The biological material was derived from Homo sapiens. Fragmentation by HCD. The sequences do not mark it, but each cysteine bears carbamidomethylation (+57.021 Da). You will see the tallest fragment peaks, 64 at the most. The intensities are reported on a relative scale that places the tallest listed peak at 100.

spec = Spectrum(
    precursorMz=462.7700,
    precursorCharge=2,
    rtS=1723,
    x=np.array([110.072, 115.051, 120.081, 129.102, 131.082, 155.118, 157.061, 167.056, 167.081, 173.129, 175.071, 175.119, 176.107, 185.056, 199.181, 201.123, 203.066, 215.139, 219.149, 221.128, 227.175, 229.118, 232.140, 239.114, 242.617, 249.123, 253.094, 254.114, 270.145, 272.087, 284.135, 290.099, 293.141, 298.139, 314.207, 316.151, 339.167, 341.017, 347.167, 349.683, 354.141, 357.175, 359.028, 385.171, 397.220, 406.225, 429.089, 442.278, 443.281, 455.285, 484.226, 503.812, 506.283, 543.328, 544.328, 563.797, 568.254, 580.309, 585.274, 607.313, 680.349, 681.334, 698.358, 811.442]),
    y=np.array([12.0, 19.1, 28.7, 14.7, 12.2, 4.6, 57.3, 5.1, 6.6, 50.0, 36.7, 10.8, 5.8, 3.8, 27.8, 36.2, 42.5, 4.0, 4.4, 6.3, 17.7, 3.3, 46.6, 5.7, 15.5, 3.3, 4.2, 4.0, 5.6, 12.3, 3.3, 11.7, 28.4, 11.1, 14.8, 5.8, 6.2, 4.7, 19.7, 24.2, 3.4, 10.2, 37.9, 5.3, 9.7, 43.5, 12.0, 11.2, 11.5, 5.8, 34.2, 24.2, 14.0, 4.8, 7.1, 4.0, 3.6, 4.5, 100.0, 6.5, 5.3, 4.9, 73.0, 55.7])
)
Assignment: ILLTHDGR, probability 0.90
Calculated monoisotopic mass: 923.5189 Da
Precursor mass error: +7.1 ppm
Explained intensity: 49%
Bonds covered: 7 of 7
Protein: Serine/threonine-protein kinase PAK 4 (PAK4, O96013)
Residues: 446-453
Fragment assignments: 110.072 -> immonium H, 175.119 -> y1, 199.181 -> a2, 215.139 -> int LT, 227.175 -> b2, 232.140 -> y2, 239.114 -> int TH, 242.617 -> y4++, 253.094 -> int HD, 284.135 -> y5-H2O++, 293.141 -> y5++, 347.167 -> y3, 349.683 -> y6++, 354.141 -> int THD, 397.220 -> y7-H2O++, 406.225 -> y7++, 484.226 -> y4, 585.274 -> y5, 680.349 -> y6-H2O, 681.334 -> y6-NH3, 698.358 -> y6, 811.442 -> y7